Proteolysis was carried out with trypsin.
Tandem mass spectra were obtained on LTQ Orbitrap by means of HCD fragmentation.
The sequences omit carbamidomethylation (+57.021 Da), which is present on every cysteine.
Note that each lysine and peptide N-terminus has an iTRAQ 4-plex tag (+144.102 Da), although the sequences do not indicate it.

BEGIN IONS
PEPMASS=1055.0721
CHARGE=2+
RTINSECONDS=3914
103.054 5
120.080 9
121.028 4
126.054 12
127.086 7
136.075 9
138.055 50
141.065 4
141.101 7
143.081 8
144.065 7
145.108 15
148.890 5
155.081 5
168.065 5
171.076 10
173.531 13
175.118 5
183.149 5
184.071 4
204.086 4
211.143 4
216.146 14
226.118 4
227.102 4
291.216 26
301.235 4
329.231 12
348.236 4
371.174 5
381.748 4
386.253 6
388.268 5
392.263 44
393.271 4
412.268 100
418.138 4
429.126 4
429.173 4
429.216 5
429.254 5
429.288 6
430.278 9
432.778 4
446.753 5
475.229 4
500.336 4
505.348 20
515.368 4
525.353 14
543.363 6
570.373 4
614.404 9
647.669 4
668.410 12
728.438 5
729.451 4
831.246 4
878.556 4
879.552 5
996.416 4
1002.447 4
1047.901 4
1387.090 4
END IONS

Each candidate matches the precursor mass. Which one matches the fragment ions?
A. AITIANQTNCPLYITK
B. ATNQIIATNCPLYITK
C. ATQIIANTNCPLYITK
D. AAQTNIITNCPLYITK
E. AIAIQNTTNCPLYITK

A, namely AITIANQTNCPLYITK. b and y ions matched: 11 for A, 6 for B, 6 for C, 6 for D and 7 for E.

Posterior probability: 90%
Ion assignments:
* 291.216 = y1
* 392.263 = y2
* 505.348 = y3
* 668.410 = y4
* 878.556 = y6
* 216.146 = b1
* 329.231 = b2
* 430.278 = b3
* 543.363 = b4
* 614.404 = b5
* 728.438 = b6
* 412.268 = b3-18
* 525.353 = b4-18
* 301.235 = a2
* 515.368 = a4
* 183.149 = int. PL-28
* 211.143 = int. PL
* 371.174 = int. CPL
* 136.075 = immonium Y
* 145.108 = intact tag
* 879.552 = y6 M+1